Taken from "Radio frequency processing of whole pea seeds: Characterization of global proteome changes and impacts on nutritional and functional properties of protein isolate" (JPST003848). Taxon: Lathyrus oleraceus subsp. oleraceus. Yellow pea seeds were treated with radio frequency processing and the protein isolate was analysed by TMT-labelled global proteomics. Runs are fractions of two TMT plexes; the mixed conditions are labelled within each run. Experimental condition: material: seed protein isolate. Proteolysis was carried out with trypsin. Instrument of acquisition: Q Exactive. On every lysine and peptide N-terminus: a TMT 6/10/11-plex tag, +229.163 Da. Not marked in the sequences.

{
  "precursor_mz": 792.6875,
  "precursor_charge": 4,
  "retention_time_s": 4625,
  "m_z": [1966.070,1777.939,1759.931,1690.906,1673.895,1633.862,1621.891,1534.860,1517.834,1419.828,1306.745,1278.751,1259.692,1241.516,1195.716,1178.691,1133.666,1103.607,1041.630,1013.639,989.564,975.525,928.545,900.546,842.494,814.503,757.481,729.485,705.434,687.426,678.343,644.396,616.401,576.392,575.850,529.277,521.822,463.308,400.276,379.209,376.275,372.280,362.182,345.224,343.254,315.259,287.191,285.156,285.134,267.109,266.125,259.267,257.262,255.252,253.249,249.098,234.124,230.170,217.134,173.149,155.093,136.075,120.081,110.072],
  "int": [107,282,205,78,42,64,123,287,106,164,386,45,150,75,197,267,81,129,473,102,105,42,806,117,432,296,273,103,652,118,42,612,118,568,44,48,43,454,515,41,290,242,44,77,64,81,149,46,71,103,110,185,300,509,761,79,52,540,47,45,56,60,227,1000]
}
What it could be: {"GLPFIGNLHQLDSSSLGVNFHELSK": 0.99}
Modified residues: only the fixed ones
Intensity explained: 78%
Bonds covered: 21 of 24
Protein's organism: Pisum sativum
Measured neutral mass: 3166.721 Da
Order not shown by the fragments: P3-F4, S14-L16
Peaks accounted for: 110.072 -> imm. H; 928.545 -> b7; 705.434 -> y4; 644.396 -> b4; 576.392 -> y3; 230.170 -> whole tag; 400.276 -> b2; 1041.630 -> b8; 463.308 -> y2; 842.494 -> y5; 1306.745 -> b10; 814.503 -> b6; 376.275 -> y1; 1534.860 -> b12; 1777.939 -> b15-18; 757.481 -> b5; 1178.691 -> b9; 372.280 -> a2; 120.081 -> imm. F; 1419.828 -> b11; 1259.692 -> y9; 287.191 -> b1; 1103.607 -> y7; 1621.891 -> b13; 687.426 -> y4-18; 616.401 -> a4; 900.546 -> a7; 266.125 -> int(HQ); 1966.070 -> b17; 1517.834 -> b12-17; 989.564 -> y6; 729.485 -> a5; 267.109 -> int(HE); 1013.639 -> a8; 249.098 -> int(HE-18); 1690.906 -> b14-18; 285.134 -> int(FH); 1633.862 -> y13; 529.277 -> int(PFIGN); 285.156 -> int(IGN); 1278.751 -> a10; 379.209 -> int(LHQ)